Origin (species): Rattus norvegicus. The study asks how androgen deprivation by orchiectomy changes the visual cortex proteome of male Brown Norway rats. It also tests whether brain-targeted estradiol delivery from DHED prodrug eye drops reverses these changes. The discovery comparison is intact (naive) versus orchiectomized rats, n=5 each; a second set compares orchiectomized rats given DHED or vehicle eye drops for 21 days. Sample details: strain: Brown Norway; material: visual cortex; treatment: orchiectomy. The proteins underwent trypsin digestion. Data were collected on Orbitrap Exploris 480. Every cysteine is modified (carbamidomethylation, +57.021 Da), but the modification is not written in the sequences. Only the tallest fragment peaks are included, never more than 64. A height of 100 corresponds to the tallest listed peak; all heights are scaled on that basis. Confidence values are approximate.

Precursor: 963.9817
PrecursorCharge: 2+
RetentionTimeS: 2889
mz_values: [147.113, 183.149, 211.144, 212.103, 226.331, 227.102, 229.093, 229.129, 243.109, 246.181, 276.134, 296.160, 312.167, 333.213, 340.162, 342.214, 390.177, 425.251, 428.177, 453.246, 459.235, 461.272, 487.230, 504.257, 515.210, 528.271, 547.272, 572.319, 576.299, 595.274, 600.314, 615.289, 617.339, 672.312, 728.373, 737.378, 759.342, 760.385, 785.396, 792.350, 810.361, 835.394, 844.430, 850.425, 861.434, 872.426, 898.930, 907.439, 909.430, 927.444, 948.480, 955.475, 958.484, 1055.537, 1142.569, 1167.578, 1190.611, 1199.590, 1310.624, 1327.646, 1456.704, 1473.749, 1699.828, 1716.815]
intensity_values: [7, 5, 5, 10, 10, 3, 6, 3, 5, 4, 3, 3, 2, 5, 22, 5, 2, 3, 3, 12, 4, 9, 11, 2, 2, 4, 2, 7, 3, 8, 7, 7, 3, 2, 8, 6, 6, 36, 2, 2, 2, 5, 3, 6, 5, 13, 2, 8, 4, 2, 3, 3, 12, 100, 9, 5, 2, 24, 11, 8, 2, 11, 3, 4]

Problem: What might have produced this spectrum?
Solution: IPNQFQGSPPTPSDQSVK 0.99

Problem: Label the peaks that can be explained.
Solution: 1055.537 is y(10); 760.385 is y(7); 1199.590 is y(12); 340.162 is int(PNQ); 872.426 is b(8); 958.484 is y(9); 453.246 is b(4); 1310.624 is y(13)-NH3; 487.230 is int(PNQF); 212.103 is int(PN); 461.272 is y(4); 1142.569 is y(11); 907.439 is y(17)^2; 1327.646 is y(13); 595.274 is int(PPTPSD); 728.373 is b(6); 147.113 is y(1); 615.289 is int(PNQFQ); 572.319 is a(5); 600.314 is b(5); 183.149 is a(2); 333.213 is y(3); 211.144 is b(2); 243.109 is int(NQ); 1167.578 is b(11); 861.434 is y(8); 528.271 is y(10)^2; 1716.815 is y(16); 246.181 is y(2); 576.299 is y(5); 955.475 is p-NH3^2; 296.160 is int(PPT); 844.430 is a(8); 425.251 is a(4); 428.177 is int(PSDQ); 276.134 is int(QF); 515.210 is int(PSDQS); 390.177 is int(NQF); 898.930 is y(17)-NH3^2; 785.396 is b(7); 1456.704 is y(14)-H2O; 672.312 is int(PNQFQG)

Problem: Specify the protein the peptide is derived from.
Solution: Heme-binding protein 1 (Hebp1, A0A9K3Y6Z3), residues 104 to 121.

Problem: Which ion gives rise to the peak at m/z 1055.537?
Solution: The peak at m/z 1055.537 is y(10): the last 10 residues (PPTPSDQSVK), charge 1+.